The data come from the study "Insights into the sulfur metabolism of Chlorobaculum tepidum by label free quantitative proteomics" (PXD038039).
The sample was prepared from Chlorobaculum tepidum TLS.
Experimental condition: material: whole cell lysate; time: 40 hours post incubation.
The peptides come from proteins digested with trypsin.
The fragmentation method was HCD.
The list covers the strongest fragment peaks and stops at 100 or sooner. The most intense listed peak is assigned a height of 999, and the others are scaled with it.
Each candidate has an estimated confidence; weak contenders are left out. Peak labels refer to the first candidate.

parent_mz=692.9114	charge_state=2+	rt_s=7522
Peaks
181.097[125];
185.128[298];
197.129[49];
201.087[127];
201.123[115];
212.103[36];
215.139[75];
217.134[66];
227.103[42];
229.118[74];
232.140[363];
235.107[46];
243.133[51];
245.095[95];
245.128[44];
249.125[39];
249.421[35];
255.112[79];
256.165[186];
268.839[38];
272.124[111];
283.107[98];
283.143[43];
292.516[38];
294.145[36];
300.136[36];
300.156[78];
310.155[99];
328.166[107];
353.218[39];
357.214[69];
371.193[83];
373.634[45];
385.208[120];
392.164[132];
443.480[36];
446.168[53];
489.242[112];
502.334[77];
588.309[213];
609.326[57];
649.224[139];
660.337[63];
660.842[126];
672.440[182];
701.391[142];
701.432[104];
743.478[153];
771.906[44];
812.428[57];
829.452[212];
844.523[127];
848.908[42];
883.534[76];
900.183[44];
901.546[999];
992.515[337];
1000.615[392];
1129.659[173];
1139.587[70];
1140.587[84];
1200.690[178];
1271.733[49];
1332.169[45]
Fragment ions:
ion	m/z
y9	901.546
y10	1000.615
b2	185.128
b3	256.165
y6	672.440
y12	1200.690
y11	1129.659
y7	743.478
y8	844.523
internal-AE	201.087
b4	385.208
internal-EV-CO	201.123
internal-AAE	272.124
internal-AAEV	371.193
internal-AEV	300.156
y4	502.334
y9-H2O	883.534
internal-LT	215.139
internal-EV	229.118
a4	357.214
y13	1271.733
internal-LT-H2O	197.129
Hits: {"IAAEVGTAGILLTR": "confident"}
Share of listed intensity explained: 51% | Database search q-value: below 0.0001 | Protein's organism: Chlorobaculum tepidum | Residues the ladder does not order: G9-I10, L11-R14
Probable second peptide in the scan: M(+15.99)PFYQIVAADGR, 2+, precursor 692.34. Ions: y2 232.140, b2 245.095, b3 392.164, y5 489.242, y6 588.309, y7 701.391, y8 829.452, y9 992.515, y10 1139.587